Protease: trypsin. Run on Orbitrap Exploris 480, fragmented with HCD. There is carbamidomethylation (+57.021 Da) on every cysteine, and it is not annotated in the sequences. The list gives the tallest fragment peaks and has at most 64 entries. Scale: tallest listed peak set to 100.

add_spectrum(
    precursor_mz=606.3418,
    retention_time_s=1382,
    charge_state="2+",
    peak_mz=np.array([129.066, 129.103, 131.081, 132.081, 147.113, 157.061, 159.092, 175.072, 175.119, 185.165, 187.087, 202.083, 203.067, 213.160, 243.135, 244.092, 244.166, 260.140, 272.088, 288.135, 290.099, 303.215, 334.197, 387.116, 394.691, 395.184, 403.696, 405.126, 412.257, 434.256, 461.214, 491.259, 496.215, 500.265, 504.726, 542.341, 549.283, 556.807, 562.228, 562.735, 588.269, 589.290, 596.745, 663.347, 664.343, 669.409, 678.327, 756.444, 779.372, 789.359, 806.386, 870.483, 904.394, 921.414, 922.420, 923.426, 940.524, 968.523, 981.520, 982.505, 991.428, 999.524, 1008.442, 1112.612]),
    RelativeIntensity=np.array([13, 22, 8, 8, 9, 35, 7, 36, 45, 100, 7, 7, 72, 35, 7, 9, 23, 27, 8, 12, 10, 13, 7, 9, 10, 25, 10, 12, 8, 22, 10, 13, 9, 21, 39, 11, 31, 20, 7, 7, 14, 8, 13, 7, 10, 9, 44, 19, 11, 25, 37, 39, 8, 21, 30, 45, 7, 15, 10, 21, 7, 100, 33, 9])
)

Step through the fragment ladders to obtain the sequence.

The precursor's neutral mass is 1210.669 Da, given m/z 606.3418 and charge 2+.

y series, read from the C-terminus, beginning at water plus a proton (19.018):
y1 147.113: +128.095 = K
y2 244.166: +97.053 = P
y4 412.257: +168.091 = possibly A + P
y6 669.409: +257.152 = possibly E + K, or R + T
y7 756.444: +87.035 = S
y8 870.483: +114.039 = N
y9 999.524: +129.041 = E
y10 1112.612: +113.088 = L/I
Taking the last y ion from MH+ leaves 99.06 = V

b-ion series, N-terminus onward, starting at 1.007 (a proton):
b2 213.160: +212.153 = possibly L/I + V
b? 968.523: +755.363 = residues not identified by this step
The gap from the last b ion to the whole peptide (MH+, less water) is 225.14, which corresponds to possibly K + P

That gives VLENS[257.152][168.091]PK; these steps do not settle the rest. L = Leu or Ile.

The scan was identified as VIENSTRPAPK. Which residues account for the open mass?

257.152 Da is TR, whose residues add up to 257.149.
168.091 Da is PA, whose residues add up to 168.090.
Its calculated mass is 1210.667 Da, and the precursor gives 1210.669.

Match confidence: 99%
Identified fragments: 147.113 (y1), 244.166 (y2), 412.257 (y4), 669.409 (y6), 756.444 (y7), 870.483 (y8), 999.524 (y9), 500.265 (y9^2), 1112.612 (y10), 556.807 (y10^2), 213.160 (b2), 968.523 (b9), 129.103 (y1-18), 981.520 (y9-18), 982.505 (y9-17), 491.259 (y9-18^2), 185.165 (a2), 940.524 (a9)